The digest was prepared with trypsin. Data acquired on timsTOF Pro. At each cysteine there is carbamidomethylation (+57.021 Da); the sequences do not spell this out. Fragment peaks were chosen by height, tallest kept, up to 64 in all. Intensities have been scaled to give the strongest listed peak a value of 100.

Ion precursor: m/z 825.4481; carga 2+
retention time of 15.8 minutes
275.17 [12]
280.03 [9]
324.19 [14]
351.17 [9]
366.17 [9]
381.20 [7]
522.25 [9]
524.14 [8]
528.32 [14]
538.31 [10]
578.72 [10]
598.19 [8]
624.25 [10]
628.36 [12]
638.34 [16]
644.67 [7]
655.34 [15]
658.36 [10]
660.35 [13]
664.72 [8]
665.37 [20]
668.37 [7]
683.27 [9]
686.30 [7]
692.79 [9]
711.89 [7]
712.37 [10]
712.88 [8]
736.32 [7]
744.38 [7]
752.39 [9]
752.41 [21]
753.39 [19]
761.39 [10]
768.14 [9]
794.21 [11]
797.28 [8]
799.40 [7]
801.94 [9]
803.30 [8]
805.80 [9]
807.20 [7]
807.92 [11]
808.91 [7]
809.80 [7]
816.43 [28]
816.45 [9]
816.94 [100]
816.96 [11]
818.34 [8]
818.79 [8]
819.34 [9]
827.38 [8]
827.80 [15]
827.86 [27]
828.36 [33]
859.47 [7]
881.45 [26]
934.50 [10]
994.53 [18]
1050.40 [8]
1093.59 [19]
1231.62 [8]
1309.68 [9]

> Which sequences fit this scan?
QVLSEVIESHRPQK
Estimated confidence: secure, 99%

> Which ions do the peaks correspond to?
y2 = 275.17; b3-NH3 = 324.19; y4 = 528.32; b6-H2O = 638.34; y11²⁺ = 655.34; y5 = 665.37; y12²⁺ = 711.89; b13²⁺ = 752.39; y6 = 752.41; precursor-H2O²⁺ = 816.45; precursor-NH3²⁺ = 816.94; y7 = 881.45; y8 = 994.53; y9 = 1093.59; y11 = 1309.68

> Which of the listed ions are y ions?
y2, y4, y5, y6, y7, y8, y9, y11 and y12.

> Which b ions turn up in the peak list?
b13.

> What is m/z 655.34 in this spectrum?
That's y11²⁺ at m/z 655.34, in other words the last 11 residues (SEVIESHRPQK), charge 2+.